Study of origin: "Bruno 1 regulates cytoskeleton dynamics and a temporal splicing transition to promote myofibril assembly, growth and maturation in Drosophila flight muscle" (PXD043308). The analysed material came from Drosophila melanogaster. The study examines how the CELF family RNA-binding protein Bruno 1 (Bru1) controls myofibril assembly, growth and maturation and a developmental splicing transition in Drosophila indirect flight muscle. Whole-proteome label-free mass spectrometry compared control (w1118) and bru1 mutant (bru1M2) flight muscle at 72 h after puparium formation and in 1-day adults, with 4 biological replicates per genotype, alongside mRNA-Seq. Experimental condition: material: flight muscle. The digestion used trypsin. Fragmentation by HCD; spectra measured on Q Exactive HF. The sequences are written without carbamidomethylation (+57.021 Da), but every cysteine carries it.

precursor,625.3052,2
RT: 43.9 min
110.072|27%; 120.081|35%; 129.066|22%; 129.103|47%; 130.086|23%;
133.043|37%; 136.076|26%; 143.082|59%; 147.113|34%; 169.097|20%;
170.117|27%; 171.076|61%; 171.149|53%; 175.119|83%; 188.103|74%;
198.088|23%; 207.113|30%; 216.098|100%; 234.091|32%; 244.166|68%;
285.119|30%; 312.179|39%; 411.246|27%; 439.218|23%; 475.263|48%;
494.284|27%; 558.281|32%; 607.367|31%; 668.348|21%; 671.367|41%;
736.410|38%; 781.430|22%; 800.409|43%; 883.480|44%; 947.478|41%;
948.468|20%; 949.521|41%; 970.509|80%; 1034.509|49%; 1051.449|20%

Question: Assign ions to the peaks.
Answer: 175.119: y1 +R | 312.179: y2 +H | 411.246: y3 +V | 558.281: y4 +M[+15.9949] | 671.367: y5 +L | 800.409: y6 +E | 947.478: y7 +F | 1034.509: y8 +S | 216.098: b2 +NT | 494.284: y4-64 | 607.367: y5-64 | 736.410: y6-64 | 883.480: y7-64 | 970.509: y8-64 | 198.088: b2-18 | 285.119: b3-18 | 188.103: a2 | 110.072: imm. H | 120.081: imm. F

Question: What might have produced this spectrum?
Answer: NTSFELM[+15.9949]VHR (confidence 99%)

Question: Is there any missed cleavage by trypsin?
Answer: The peptide contains none.